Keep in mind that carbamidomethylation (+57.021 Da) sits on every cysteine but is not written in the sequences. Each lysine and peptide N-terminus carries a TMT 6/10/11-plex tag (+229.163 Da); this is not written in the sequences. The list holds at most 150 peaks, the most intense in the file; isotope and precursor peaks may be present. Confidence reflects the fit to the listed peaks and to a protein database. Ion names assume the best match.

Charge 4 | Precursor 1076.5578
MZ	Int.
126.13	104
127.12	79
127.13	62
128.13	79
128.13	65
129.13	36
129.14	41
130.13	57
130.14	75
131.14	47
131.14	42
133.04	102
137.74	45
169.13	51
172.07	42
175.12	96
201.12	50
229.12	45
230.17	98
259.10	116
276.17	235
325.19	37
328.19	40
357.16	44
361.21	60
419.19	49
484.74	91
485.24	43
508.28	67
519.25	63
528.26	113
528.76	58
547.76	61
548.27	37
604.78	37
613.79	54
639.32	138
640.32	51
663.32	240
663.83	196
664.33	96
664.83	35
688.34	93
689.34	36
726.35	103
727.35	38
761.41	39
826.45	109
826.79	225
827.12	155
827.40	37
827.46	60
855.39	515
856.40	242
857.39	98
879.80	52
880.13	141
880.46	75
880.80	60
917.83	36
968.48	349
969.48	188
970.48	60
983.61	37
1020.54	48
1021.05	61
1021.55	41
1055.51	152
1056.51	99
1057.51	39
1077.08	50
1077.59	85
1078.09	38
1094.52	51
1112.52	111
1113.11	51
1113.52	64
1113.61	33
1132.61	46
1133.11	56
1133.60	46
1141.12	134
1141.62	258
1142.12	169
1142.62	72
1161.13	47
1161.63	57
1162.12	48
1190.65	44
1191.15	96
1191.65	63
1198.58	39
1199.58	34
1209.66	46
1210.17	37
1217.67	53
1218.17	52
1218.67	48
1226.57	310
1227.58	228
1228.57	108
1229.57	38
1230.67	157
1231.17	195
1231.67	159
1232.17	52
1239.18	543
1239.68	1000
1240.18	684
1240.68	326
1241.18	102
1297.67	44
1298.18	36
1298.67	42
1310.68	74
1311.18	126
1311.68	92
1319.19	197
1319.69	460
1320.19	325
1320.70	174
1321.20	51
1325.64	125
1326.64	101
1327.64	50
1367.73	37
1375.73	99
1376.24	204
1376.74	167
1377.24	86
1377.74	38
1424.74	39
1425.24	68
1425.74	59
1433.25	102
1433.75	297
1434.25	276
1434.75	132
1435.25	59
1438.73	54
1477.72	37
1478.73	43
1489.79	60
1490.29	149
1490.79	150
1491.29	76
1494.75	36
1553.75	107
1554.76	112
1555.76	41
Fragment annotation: 126.13 reporter ion, 127.12 reporter ion, 127.13 reporter ion, 128.13 reporter ion, 128.13 reporter ion, 129.13 reporter ion, 129.14 reporter ion, 130.13 reporter ion, 130.14 reporter ion, 131.14 reporter ion, 131.14 reporter ion, 133.04 imm. C(cam), 172.07 internal-GN, 175.12 y1, 201.12 internal-LS, 229.12 internal-ID, 230.17 cleaved tag, 259.10 internal-SGN, 276.17 y2, 325.19 internal-PVGA, 328.19 internal-VID, 357.16 internal-CPV, 361.21 b1, 508.28 b2, 639.32 b3, 640.32 b3 13C, 688.34 y5, 689.34 y5 13C, 726.35 b4, 727.35 b4 13C, 826.45 y20^3, 826.79 y20^3 13C, 827.12 y20^3 13C2, 827.40 a5, 827.46 y20^3 13C3, 855.39 b5, 856.40 b5 13C, 857.39 b5 13C2, 879.80 y21^3, 880.13 y21^3 13C, 880.46 y21^3 13C2, 880.80 y21^3 13C3, 968.48 b6, 969.48 b6 13C, 970.48 b6 13C2, 1020.54 y15^2, 1021.05 y15^2 13C, 1021.55 y15^2 13C2, 1055.51 b7, 1056.51 b7 13C, 1057.51 b7 13C2, 1094.52 b8-H2O, 1112.52 b8, 1113.52 b8 13C, 1132.61 y18-NH3^2, 1133.11 y18-NH3^2 13C, 1133.60 y18-NH3^2 13C2, 1141.12 y18^2, 1141.62 y18^2 13C, 1142.12 y18^2 13C2, 1142.62 y18^2 13C3, 1190.65 y19^2, 1191.15 y19^2 13C, 1191.65 y19^2 13C2, 1198.58 a9, 1199.58 a9 13C, 1226.57 b9, 1227.58 b9 13C, 1228.57 b9 13C2, 1229.57 b9 13C3, 1230.67 y20-NH3^2, 1231.17 y20-NH3^2 13C, 1231.67 y20-NH3^2 13C2, 1232.17 y20-NH3^2 13C3, 1239.18 y20^2, 1239.68 y20^2 13C, 1240.18 y20^2 13C2, 1240.68 y20^2 13C3, 1310.68 y21-NH3^2, 1311.18 y21-NH3^2 13C, 1311.68 y21-NH3^2 13C2, 1319.19 y21^2, 1319.69 y21^2 13C, 1320.19 y21^2 13C2, 1320.70 y21^2 13C3, 1325.64 b10, 1326.64 b10 13C, 1327.64 b10 13C2, 1375.73 y22^2, 1376.24 y22^2 13C, 1376.74 y22^2 13C2, 1377.24 y22^2 13C3, 1424.74 y23-NH3^2, 1425.24 y23-NH3^2 13C, 1425.74 y23-NH3^2 13C2, 1433.25 y23^2, 1433.75 y23^2 13C, 1434.25 y23^2 13C2, 1434.75 y23^2 13C3, 1438.73 b11, 1477.72 y12-NH3, 1478.73 y12-NH3 13C, 1489.79 y24^2, 1490.29 y24^2 13C, 1490.79 y24^2 13C2, 1491.29 y24^2 13C3, 1494.75 y12, 1553.75 b12, 1554.76 b12 13C, 1555.76 b12 13C2
Candidate: MFMSELSGNVIDICPVGALTSKPYAFTARPWETR, confident
Elemental formula: C188[13C]8H306N46[15N]2O54S3; Matched intensity: 85%; Backbone bonds with an ion: 21 of 33; Protein's organism: Mus musculus; Order taken from the database: G17-L19, T20-K22, P23-R29, P30-E32

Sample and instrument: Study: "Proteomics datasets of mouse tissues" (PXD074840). Biological source: Mus musculus. Enzymatic digestion was performed using trypsin. Spectra were acquired by HCD fragmentation; the instrument was Orbitrap Exploris 240.